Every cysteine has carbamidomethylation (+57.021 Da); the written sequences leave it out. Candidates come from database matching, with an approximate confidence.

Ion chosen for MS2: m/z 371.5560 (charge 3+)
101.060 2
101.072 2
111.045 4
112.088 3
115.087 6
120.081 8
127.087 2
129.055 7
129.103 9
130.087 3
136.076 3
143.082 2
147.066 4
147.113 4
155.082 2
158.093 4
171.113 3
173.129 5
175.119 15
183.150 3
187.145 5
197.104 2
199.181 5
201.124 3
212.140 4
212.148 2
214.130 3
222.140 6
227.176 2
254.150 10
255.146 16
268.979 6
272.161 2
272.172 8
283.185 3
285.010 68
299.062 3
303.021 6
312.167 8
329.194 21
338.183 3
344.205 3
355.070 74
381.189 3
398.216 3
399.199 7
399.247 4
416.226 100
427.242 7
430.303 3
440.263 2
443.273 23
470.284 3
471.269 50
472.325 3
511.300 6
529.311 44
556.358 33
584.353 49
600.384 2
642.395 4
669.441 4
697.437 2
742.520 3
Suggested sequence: GRGTVLLSGPR
Estimated confidence: 99%
Other contenders: n/a
Mods: none | Calculated mass: 1111.6462 Da | Mass error: -0.0 ppm | Intensity explained: 60% | Cleavages seen: 7 of 10 | Protein match: Large ribosomal subunit protein eL18 (Rpl18, P35980) | Residues: 133-143 | Taxon: Mus musculus | Observed mass: 1111.646 Da
Explained peaks:
- 175.119: y1
- 272.172: y2
- 329.194: y3
- 416.226: y4
- 529.311: y5
- 642.395: y6
- 214.130: b2
- 471.269: b5
- 584.353: b6
- 697.437: b7
- 158.093: y1-NH3
- 255.146: y2-NH3
- 312.167: y3-NH3
- 398.216: y4-H2O
- 399.199: y4-NH3
- 511.300: y5-H2O
- 197.104: b2-NH3
- 443.273: a5
- 556.358: a6
- 669.441: a7
- 127.087: int GP-CO
- 155.082: int GP
- 173.129: int TV-CO
- 199.181: int LL-CO
- 201.124: int TV
- 227.176: int LL
- 112.088: Imm-R-NH3

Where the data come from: Species of origin: Mus musculus. The protease used was trypsin. MS instrument: Q Exactive HF. Multiply charged fragments may be listed at their singly charged m/z, since the data were charge-deconvoluted.